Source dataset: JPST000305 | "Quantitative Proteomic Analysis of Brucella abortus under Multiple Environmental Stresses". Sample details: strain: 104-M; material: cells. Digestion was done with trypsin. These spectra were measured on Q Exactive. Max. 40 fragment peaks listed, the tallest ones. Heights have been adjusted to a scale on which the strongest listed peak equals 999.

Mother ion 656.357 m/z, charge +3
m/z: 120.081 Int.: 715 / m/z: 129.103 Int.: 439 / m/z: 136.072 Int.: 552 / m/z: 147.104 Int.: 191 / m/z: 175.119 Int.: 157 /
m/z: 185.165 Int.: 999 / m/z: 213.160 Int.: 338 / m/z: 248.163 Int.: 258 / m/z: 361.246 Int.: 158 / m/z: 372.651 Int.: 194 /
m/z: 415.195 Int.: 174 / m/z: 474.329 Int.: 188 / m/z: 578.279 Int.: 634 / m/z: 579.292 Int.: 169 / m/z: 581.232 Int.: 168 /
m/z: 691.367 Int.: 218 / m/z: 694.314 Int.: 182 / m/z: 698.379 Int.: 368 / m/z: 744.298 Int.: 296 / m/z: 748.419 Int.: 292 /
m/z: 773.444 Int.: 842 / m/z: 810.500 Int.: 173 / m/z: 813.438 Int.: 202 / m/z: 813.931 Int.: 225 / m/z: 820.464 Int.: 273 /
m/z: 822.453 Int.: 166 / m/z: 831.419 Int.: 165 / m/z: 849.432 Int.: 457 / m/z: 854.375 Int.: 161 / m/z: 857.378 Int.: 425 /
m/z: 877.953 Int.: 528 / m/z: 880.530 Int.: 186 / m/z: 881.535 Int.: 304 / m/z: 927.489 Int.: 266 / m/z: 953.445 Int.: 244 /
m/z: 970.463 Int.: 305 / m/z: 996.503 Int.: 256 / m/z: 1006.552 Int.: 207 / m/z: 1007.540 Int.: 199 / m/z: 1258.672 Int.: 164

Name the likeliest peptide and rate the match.
  IVEMVHEDLKPSDILTK - 99%

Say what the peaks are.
[(248.163, "y2 +TK"), (361.246, "y3 +L"), (474.329, "y4 +I"), (773.444, "y7 +PSD"), (698.379, "y12²⁺"), (813.438, "y14²⁺ +MV"), (877.953, "y15²⁺ +E"), (927.489, "y16²⁺ +V"), (213.160, "b2 +IV"), (953.445, "b8"), (129.103, "y1-H2O"), (691.367, "b6-H2O"), (185.165, "a2")]

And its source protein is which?
Dehydratase, IlvD/Edd family (BruAb2_0293, Q579F7), residues 248 to 264.

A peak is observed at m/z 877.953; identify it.
m/z 877.953 is due to y15²⁺, that is, the last 15 residues (EMVHEDLKPSDILTK), charge 2+.

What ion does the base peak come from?
m/z 185.165 is assigned as a2, that is, the first 2 residues (IV), charge 1+, minus CO.

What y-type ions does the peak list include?
y2, y3, y4, y7, y12, y14, y15 and y16.